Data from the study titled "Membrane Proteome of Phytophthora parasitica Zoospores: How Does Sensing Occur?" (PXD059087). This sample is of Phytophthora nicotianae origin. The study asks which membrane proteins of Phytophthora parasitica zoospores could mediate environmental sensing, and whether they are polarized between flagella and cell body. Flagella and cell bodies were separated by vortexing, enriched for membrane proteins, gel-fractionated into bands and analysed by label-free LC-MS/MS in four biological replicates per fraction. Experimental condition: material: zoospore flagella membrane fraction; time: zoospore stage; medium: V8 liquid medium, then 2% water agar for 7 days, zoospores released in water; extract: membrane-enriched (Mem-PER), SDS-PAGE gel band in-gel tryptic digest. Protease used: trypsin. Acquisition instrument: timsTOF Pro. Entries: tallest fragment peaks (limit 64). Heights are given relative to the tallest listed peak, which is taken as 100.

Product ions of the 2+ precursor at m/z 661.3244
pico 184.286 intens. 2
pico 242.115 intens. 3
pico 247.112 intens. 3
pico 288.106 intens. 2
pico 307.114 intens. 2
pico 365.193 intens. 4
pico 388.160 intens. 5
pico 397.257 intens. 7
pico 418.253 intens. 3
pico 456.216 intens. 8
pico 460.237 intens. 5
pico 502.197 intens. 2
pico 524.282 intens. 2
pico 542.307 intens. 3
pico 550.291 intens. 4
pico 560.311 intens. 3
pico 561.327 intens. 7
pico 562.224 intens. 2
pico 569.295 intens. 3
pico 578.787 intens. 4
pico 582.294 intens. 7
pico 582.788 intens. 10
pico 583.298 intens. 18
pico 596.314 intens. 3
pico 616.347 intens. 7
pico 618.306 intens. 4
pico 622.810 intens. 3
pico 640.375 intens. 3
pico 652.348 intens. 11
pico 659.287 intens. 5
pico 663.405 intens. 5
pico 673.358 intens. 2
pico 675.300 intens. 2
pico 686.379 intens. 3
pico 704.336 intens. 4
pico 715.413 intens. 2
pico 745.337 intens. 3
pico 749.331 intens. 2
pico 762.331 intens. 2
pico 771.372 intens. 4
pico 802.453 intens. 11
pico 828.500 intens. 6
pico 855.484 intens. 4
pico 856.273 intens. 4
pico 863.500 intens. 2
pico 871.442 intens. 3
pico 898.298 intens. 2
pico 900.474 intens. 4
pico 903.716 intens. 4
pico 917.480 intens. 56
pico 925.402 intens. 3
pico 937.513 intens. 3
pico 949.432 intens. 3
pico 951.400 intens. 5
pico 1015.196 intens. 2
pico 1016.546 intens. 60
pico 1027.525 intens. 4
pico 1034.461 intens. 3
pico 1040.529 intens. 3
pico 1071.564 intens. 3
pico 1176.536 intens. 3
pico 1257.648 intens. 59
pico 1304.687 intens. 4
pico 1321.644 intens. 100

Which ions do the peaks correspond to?
397.257 [y3 +HLK], 802.453 [y6 +LEY], 917.480 [y7 +D], 1016.546 [y8 +V], 582.294 [y9^2 +M(+15.99)], 762.331 [b7], 925.402 [b8 +Y], 542.307 [y4-H2O], 550.291 [y9-CH4SO^2], 242.115 [b3-CH4SO], 288.106 [b3-H2O], 502.197 [b5-H2O], 569.295 [b6-CH4SO], 1321.644 [p]

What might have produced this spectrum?
SAM(+15.99)VDLEYHLK
Match probability: 0.99
Other possibilities: n/a